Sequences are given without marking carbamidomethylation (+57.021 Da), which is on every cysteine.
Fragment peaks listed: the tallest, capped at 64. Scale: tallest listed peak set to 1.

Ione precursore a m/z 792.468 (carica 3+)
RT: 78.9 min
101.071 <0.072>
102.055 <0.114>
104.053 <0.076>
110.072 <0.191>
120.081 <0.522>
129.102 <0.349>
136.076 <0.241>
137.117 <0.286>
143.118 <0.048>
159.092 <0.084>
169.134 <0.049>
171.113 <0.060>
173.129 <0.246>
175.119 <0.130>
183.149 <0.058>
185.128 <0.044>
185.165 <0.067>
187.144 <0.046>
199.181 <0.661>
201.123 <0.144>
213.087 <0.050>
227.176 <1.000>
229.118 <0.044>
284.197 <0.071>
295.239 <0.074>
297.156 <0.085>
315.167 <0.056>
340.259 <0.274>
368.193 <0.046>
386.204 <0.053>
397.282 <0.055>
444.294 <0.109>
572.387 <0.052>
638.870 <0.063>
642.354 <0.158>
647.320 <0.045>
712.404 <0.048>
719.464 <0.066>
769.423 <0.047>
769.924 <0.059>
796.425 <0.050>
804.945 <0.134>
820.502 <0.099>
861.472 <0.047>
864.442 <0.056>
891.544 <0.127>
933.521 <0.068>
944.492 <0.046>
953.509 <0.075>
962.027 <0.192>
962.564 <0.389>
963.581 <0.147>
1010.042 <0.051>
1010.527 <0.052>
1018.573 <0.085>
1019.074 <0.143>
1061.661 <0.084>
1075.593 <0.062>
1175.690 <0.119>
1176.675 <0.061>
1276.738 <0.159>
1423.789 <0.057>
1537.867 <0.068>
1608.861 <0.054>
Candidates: {"ILIIGGSIANFTNVAATFKGIVR": 0.99}
Modifications: none; Elemental formula: C110H183N29O29; Bond coverage: 18 of 22; Source protein: ATP-citrate synthase (ACLY, P53396); Taxon: Homo sapiens; Order not shown by the fragments: G6-S7, G20-V22
Labelled peaks: b2 = 227.176 | a2 = 199.181 | immonium F = 120.081 | y9 = 962.564 | b3 = 340.259 | internal-SI-CO = 173.129 | y19^2 = 962.027 | y12 = 1276.738 | internal-SI = 201.123 | y20^2+i = 1019.074 | y15^2 = 804.945 | y1 = 175.119 | y8 = 891.544 | y11 = 1175.690 | y4 = 444.294 | y7 = 820.502 | y20^2 = 1018.573 | internal-TNV-H2O = 297.156 | y10 = 1061.661 | y19-NH3^2 = 953.509 | internal-IIG = 284.197 | y14 = 1537.867 | y18^2 = 933.521 | y6 = 719.464 | y12^2 = 638.870 | internal-IG = 171.113 | y14^2+i = 769.924 | y13 = 1423.789 | internal-TNV = 315.167 | internal-LIIG = 397.282 | y15 = 1608.861 | internal-SIAN = 386.204 | y5 = 572.387 | y20-NH3^2 = 1010.042 | y15-NH3^2 = 796.425 | y13^2 = 712.404 | internal-IG-CO = 143.118 | y14^2 = 769.423 | y16^2 = 861.472 | internal-IA = 185.128

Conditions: Sample from Homo sapiens. Digestion: trypsin. Peptides were fragmented with HCD.